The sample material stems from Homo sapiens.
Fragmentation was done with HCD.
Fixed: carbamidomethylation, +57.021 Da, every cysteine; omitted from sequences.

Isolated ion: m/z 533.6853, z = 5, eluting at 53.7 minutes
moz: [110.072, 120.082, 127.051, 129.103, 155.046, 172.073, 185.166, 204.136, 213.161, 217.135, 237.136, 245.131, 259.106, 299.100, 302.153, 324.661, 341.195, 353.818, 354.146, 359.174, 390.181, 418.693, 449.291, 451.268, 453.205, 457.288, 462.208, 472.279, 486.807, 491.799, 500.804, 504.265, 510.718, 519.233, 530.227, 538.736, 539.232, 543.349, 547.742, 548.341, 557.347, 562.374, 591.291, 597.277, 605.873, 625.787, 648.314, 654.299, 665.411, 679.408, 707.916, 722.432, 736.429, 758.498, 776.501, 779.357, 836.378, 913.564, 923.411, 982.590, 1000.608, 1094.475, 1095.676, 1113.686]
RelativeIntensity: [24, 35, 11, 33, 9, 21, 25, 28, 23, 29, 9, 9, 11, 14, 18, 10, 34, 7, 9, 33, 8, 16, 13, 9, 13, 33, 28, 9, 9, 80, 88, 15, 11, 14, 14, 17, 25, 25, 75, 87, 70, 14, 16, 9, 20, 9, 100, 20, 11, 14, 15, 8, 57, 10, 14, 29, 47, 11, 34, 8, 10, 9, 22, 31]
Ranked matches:
#1 VIVHITLHSLPFGGVGNSGMGSYHGK, 0.99
Monoisotopic mass: 2663.3642 Da | Error: +9.7 ppm | Backbone bonds with an ion: 20 of 25
Annotated peaks: 110.072 [immonium H] | 120.082 [immonium F] | 129.103 [y(1)-H2O] | 172.073 [int(GN)] | 185.166 [a(2)] | 204.136 [y(2)] | 213.161 [b(2)] | 217.135 [int(PF-CO)] | 237.136 [int(VH)] | 245.131 [int(PF)] | 259.106 [int(GNS)] | 302.153 [int(PFG)] | 324.661 [y(6)^2] | 341.195 [y(3)] | 359.174 [int(PFGG)] | 390.181 [y(7)^2] | 418.693 [y(8)^2] | 449.291 [b(4)] | 451.268 [int(VHIT)] | 453.205 [y(9)-H2O^2] | 457.288 [b(8)^2] | 462.208 [y(9)^2] | 472.279 [b(13)^3] | 491.799 [b(9)-H2O^2] | 500.804 [b(9)^2] | 504.265 [y(4)] | 510.718 [y(10)-NH3^2] | 519.233 [y(10)^2] | 538.736 [y(11)-H2O^2] | 539.232 [y(11)-NH3^2] | 547.742 [y(11)^2] | 548.341 [b(10)-H2O^2] | 557.347 [b(10)^2] | 562.374 [b(5)] | 591.291 [y(5)] | 597.277 [y(12)^2] | 605.873 [b(11)^2] | 625.787 [y(13)^2] | 648.314 [y(6)] | 654.299 [y(14)^2] | 679.408 [b(12)^2] | 707.916 [b(13)^2] | 736.429 [b(14)^2] | 758.498 [b(7)-H2O] | 779.357 [y(7)] | 836.378 [y(8)] | 913.564 [b(8)] | 923.411 [y(9)] | 982.590 [b(9)-H2O] | 1000.608 [b(9)] | 1094.475 [y(11)] | 1095.676 [b(10)-H2O] | 1113.686 [b(10)]